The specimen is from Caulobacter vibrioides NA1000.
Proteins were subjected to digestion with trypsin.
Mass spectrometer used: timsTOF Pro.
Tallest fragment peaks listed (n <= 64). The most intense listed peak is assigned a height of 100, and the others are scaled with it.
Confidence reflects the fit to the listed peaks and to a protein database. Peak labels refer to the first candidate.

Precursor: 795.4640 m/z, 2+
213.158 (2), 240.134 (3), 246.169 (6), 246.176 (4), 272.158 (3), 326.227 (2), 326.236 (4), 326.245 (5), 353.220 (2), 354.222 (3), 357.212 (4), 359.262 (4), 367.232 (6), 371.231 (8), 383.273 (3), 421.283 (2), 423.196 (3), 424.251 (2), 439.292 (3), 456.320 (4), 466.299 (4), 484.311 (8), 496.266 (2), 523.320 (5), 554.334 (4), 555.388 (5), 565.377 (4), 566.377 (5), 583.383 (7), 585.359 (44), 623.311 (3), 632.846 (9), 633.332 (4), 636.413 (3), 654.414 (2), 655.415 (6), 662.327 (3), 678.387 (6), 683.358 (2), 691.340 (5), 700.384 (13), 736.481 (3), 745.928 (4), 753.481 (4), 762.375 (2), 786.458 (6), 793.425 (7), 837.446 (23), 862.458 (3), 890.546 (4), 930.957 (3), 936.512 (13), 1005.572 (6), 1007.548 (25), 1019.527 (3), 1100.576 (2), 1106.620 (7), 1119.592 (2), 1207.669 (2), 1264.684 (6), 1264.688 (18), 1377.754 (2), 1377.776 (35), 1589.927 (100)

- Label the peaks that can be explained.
  246.176 [y2], 359.262 [y3], 585.359 [y5], 700.384 [y6], 837.446 [y7], 936.512 [y8], 1007.548 [y9], 1106.620 [y10], 1207.669 [y11], 1264.688 [y12], 632.846 [y12++], 1377.776 [y13], 745.928 [y14++], 213.158 [b2], 326.245 [b3], 383.273 [b4], 484.311 [b5], 583.383 [b6], 654.414 [b7], 753.481 [b8], 890.546 [b9], 1005.572 [b10], 683.358 [y6-NH3], 466.299 [b5-H2O], 565.377 [b6-H2O], 636.413 [b7-H2O], 456.320 [a5], 555.388 [a6], 786.458 [parent-H2O++], 1589.927 [parent], 272.158 [int LGT], 371.231 [int LGTV], 423.196 [int AVHD]

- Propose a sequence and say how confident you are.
  VILGTVAVHDPELVK (0.99)

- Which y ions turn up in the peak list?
  y2, y3, y5, y6, y7, y8, y9, y10, y11, y12, y13 and y14.

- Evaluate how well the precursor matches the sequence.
  Calculation gives m/z 795.4667, hence an error of -3.4 ppm.